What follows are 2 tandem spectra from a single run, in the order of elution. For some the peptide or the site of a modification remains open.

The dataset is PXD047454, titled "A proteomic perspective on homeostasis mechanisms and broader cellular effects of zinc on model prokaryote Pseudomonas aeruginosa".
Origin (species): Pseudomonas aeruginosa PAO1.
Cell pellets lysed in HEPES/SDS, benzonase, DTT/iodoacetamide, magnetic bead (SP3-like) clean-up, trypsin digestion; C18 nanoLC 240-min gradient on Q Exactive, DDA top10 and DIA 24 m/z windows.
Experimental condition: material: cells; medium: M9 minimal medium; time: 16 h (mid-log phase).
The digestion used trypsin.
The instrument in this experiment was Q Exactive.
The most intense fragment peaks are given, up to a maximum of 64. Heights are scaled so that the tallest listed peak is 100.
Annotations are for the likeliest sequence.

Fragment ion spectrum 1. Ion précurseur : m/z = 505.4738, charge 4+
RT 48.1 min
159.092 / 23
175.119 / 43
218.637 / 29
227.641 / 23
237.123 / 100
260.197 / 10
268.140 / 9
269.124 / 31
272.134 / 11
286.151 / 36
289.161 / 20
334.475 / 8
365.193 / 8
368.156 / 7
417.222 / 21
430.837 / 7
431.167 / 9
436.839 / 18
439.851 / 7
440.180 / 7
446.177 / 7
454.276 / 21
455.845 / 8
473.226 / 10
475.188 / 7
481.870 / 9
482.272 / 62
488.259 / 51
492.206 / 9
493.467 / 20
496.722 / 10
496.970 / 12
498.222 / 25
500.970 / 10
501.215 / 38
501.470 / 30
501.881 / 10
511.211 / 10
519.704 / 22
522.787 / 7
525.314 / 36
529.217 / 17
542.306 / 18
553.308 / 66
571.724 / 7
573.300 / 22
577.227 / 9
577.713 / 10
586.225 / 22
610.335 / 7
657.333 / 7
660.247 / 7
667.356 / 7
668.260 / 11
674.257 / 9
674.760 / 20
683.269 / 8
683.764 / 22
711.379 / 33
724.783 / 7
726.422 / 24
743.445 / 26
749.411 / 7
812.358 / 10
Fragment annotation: 175.119: y1 +R, 289.161: y2 +N, 417.222: y3 +Q, 488.259: y4 +A, 586.225: y9^2+, 436.839: y10^3+ +H, 683.269: y11^2+ +G, 455.845: y11^3+, 286.151: b2 +ER, 482.272: b4 +PV, 553.308: b5 +A, 711.379: b7 +TG, 501.215: b9^2+ +HD[Cation:Ca], 334.475: b9^3+, 511.211: b13^3+, 272.134: y2-NH3, 577.227: y9-H2O^2+, 577.713: y9-NH3^2+, 674.257: y11-H2O^2+, 674.760: y11-NH3^2+, 724.783: y12-H2O^2+, 268.140: b2-H2O, 269.124: b2-NH3, 365.193: b3-H2O, 492.206: b9-H2O^2+, 454.276: a4, 525.314: a5, 500.970: prec-H2O^4+, 159.092: W immonium
Best hit: ERPVATGHDEQSWAQNR + a calcium ion in place of two protons (+37.947 Da) (site open) (fairly high, 90%)
From protein: Peptidoglycan-associated lipoprotein (pal, Q9I4Z4); Position in protein: 146-162

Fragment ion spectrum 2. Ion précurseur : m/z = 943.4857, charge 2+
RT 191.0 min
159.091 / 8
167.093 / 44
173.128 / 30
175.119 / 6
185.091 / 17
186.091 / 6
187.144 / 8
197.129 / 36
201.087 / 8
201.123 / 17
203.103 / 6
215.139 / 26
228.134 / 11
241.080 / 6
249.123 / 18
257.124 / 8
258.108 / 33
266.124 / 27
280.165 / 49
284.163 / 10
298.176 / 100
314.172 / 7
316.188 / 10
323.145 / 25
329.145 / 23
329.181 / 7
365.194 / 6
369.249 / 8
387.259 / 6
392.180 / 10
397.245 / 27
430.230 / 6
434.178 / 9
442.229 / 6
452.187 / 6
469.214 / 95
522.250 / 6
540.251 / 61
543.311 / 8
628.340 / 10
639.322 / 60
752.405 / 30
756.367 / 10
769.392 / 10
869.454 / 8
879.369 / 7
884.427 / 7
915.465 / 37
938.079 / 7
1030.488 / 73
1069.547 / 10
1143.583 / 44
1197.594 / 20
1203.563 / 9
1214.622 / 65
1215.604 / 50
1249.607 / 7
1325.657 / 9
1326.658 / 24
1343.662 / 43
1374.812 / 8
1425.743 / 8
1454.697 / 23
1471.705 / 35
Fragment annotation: 469.214: y3 +H[Carbamidomethyl]QQ, 540.251: y4 +A, 639.322: y5 +V, 752.405: y6 +I, 915.465: y7 +Y, 1030.488: y8 +D, 1143.583: y9 +I, 1214.622: y10 +A, 1343.662: y11 +E, 1471.705: y12 +Q, 215.139: b2 +IT, 316.188: b3 +T, 543.311: b5 +VQ, 257.124: y2-H2O, 258.108: y2-NH3, 452.187: y3-NH3, 1197.594: y10-NH3, 1325.657: y11-H2O, 1326.658: y11-NH3, 1454.697: y12-NH3, 197.129: b2-H2O, 298.176: b3-H2O, 397.245: b4-H2O, 187.144: a2, 173.128: internal TV-CO, 185.091: internal TT-H2O, 201.087: internal EA, 201.123: internal TV, 203.103: internal TT, 228.134: internal VQ, 266.124: internal AH[Carbamidomethyl], 314.172: internal EAI, 323.145: internal H[Carbamidomethyl]Q, 329.145: internal QEA, 329.181: internal TVQ, 365.194: internal VAH[Carbamidomethyl], 392.180: internal IDY, 430.230: internal TTVQ, 442.229: internal QEAI
Best hit: ITTVQEAIDYIVAH[Carbamidomethyl]QQ (medium, 75%)